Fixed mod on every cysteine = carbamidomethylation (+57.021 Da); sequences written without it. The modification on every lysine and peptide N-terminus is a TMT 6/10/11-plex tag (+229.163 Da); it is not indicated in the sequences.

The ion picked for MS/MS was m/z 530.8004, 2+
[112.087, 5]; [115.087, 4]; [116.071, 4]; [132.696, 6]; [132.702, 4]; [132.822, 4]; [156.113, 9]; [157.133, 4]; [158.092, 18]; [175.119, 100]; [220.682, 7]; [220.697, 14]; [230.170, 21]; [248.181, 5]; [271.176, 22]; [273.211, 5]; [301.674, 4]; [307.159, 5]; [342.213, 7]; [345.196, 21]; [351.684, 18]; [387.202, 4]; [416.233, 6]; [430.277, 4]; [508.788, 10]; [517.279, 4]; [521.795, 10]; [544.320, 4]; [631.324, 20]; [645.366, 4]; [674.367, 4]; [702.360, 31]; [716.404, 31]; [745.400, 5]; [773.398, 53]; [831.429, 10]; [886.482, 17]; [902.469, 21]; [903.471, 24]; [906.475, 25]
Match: DATNAALR
Assignment confidence: secure
Competing matches: n/a
Modified residues: only the fixed ones; Calculated monoisotopic mass: 1059.5876 Da; Precursor error: -1.2 ppm; Explained intensity: 67%; Bond coverage: 7 of 7; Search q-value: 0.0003; Source protein: Tryptophan synthase beta chain (trpB, A0ABX6NHZ3); Precursor neutral mass: 1059.586 Da; Residues the ladder does not order: none
Peak labels: 175.119 y1, 773.398 b6, 716.404 y7, 702.360 b5, 271.176 y2-NH3, 345.196 b1, 230.170 whole tag, 631.324 b4, 158.092 y1-NH3, 886.482 b7, 521.795 parent-H2O^2, 342.213 y3-NH3, 416.233 b2, 745.400 a6, 112.087 immonium R-NH3, 674.367 a5, 517.279 b3, 645.366 y6, 430.277 y4, 544.320 y5

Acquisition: Sample organism: Oceanidesulfovibrio marinus. Sample details: run type: fraction series; strain: CS1; material: cells. Proteolysis: trypsin. Acquired on Q Exactive Plus with HCD.